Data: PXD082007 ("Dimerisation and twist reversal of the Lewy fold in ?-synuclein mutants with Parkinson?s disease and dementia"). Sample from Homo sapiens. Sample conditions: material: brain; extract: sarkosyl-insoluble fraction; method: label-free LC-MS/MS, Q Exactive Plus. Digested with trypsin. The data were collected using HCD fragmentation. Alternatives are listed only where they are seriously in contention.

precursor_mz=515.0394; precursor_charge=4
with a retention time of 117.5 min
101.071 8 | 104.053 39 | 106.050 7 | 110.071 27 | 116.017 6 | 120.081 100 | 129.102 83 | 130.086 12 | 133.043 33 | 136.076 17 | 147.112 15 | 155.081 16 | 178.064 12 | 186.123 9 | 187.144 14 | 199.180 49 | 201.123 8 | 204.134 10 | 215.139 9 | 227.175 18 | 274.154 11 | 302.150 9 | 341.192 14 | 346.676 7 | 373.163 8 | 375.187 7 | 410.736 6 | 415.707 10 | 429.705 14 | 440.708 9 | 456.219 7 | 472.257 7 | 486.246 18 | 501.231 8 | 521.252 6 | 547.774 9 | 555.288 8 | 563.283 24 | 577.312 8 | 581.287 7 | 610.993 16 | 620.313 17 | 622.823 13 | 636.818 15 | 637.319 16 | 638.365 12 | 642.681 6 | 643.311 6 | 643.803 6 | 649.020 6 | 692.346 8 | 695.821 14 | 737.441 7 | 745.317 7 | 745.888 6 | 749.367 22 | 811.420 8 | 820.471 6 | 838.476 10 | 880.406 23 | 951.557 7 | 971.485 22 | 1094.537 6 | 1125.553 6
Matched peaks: 147.112 = y(1); 204.134 = y(2); 341.192 = y(3); 456.219 = y(4); 555.288 = y(5); 692.346 = y(6); 346.676 = y(6)²⁺; 749.367 = y(7); 375.187 = y(7)²⁺; 880.406 = y(8); 440.708 = y(8)²⁺; 1094.537 = y(10); 547.774 = y(10)²⁺; 577.312 = y(16)³⁺; 610.993 = y(17)³⁺; 227.175 = b(2); 129.102 = y(1)-H2O; 130.086 = y(1)-NH3; 186.123 = y(2)-H2O; 199.180 = a(2); 104.053 = Imm-M; 110.071 = Imm-H
What it could be:
1. LLTPRSPVVTIMGHVDHGK - very high
Mods: none; Formula: C91H153N27O25S; Calculated monoisotopic mass: 2056.1252 Da; Precursor mass error: +1.6 ppm; Bond coverage: 11 of 18; Source protein: Translation initiation factor IF-2, mitochondrial (MTIF2, P46199); Taxon: Homo sapiens; Neutral mass: 2056.128 Da; Termini: one end was not made by the enzyme; Residues the ladder does not order: P4-V9, T10-I11